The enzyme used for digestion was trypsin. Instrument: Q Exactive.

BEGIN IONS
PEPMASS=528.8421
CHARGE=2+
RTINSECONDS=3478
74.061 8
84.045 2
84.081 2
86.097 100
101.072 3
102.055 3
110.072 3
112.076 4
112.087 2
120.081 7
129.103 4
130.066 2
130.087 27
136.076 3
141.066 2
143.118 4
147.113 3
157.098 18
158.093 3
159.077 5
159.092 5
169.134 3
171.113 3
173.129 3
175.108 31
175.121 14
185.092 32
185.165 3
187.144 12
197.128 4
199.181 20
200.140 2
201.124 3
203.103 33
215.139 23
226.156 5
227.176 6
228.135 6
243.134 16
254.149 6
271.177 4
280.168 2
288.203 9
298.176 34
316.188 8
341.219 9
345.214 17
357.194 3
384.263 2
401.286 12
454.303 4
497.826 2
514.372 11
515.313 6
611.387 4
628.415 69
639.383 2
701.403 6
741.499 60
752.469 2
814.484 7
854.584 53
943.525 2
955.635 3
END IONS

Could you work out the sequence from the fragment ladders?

The precursor, m/z 528.8421 with charge state 2+, has neutral mass 1055.670 Da.

Series: y; read from: C-terminus; start: water plus a proton (19.018):
y1 175.121: +156.103 = R
y2 288.203: +113.082 = L/I
y3 401.286: +113.083 = L/I
y4 514.372: +113.086 = L/I
y5 628.415: +114.043 = N
y6 741.499: +113.084 = L/I
y7 854.584: +113.085 = L/I
y8 955.635: +101.051 = T
What remains between the final y ion and the whole peptide (MH+)? 101.04 = T

b ladder as read from the N-terminus, with a proton (1.007) as the base:
b2 203.103: +202.096 = perhaps A + M, or T + T (order unknown)
b3 316.188: +113.085 = L/I

Assigned peptide TTLINLLLR, theoretical mass 1055.670 Da. The steps do not tell L from I, so the letters chosen there are not shown by the ladders.

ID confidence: very strong, 99%
Identified fragments: immonium L/I at 86.097, y5 at 628.415, y6 at 741.499, y7 at 854.584, b3-H2O at 298.176, b2 at 203.103, b2-H2O at 185.092, a2 at 175.108, TL internal at 215.139, LI-CO internal at 199.181, y1 at 175.121, TL-CO internal at 187.144, y3 at 401.286, y4 at 514.372, y2 at 288.203, LIN internal at 341.219, a1 at 74.061, b3 at 316.188, LI internal at 227.176, IN internal at 228.135, y2-NH3 at 271.177, y5-NH3 at 611.387, LINL internal at 454.303, TL-H2O internal at 197.128, y8 at 955.635, y1-NH3 at 158.093, IN-CO internal at 200.140, y3-NH3 at 384.263, immonium R-NH3 at 112.087